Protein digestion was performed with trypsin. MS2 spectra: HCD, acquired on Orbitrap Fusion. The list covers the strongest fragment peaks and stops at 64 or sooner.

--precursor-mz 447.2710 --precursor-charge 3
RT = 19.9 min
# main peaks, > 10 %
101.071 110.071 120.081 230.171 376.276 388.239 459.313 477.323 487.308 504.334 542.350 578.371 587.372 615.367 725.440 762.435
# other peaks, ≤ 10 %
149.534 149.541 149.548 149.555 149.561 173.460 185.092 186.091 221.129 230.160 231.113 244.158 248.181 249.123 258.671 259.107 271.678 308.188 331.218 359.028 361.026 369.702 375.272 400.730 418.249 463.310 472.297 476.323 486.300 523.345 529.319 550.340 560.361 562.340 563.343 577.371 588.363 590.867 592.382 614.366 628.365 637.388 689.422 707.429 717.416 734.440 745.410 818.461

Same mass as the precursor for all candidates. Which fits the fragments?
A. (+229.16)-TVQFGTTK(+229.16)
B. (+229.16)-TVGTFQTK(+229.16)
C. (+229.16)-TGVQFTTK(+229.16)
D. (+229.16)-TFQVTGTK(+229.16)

Choose C, (+229.16)-TGVQFTTK(+229.16). A count of matched b and y ions gives 5 for A, 5 for B, 9 for C and 3 for D.

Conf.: 99%
Peak identities:
376.276: y1
477.323: y2
578.371: y3
725.440: y4
331.218: b1
388.239: b2
487.308: b3
615.367: b4
762.435: b5
230.160: y2-H2O(2+)
560.361: y3-H2O
707.429: y4-H2O
418.249: y5-H2O(2+)
745.410: b5-NH3
459.313: a3
587.372: a4
734.440: a5
221.129: int FT-CO
231.113: int FT-H2O
249.123: int FT
101.071: Q immonium
120.081: F immonium
230.171: whole tag